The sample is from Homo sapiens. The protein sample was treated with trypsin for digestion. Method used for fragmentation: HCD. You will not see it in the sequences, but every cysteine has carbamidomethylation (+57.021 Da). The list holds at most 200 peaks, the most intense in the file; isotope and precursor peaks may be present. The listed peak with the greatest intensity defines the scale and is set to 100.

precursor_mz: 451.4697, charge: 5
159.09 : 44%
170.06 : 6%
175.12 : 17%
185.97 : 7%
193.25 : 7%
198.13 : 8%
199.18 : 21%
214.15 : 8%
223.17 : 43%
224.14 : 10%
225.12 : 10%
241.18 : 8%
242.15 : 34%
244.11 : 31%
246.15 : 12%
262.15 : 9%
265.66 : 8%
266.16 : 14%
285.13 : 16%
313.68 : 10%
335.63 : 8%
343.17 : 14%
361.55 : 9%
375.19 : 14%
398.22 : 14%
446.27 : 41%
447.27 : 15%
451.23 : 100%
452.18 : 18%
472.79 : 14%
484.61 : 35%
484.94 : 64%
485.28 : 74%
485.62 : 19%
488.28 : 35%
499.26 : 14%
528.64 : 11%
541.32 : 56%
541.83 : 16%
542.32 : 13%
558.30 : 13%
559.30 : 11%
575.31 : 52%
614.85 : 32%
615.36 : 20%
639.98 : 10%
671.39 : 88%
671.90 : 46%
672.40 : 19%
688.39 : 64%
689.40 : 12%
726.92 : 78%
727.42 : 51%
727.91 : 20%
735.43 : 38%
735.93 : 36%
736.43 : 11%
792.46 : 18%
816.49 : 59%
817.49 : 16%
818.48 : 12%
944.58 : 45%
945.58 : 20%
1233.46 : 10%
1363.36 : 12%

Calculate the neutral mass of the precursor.
Multiplying (m/z − 1.00728) by 5 gives a neutral mass of 2252.312 Da.

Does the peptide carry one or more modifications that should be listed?
None to report.

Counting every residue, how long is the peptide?
19 residues.

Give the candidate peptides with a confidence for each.
- SKVGWLIQLFHKKIESALR: 0.99

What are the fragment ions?
175.12 [y1]; 446.27 [y4]; 575.31 [y5]; 688.39 [y6]; 816.49 [y7]; 944.58 [y8]; 472.79 [y8^2]; 541.32 [y9^2]; 614.85 [y10^2]; 735.43 [y12^2]; 558.30 [b5]; 726.92 [y12-NH3^2]; 198.13 [b2-H2O]; 214.15 [IQ-CO internal]; 242.15 [IQ internal]; 244.11 [GW internal]; 266.16 [HK internal]; 285.13 [FH internal]; 343.17 [VGW internal]; 398.22 [LFH internal]; 159.09 [W immonium]; 447.27 [y4 isotope]; 541.83 [y9^2 isotope]; 615.36 [y10^2 isotope]; 689.40 [y6 isotope]; 727.42 [y12-NH3^2 isotope]; 727.91 [y12-NH3^2 2nd isotope]; 735.93 [y12^2 isotope]; 736.43 [y12^2 2nd isotope]; 817.49 [y7 isotope]; 945.58 [y8 isotope]

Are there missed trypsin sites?
Cleavage did not occur after K2, K12 and K13; the total is 3.

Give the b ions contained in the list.
b5.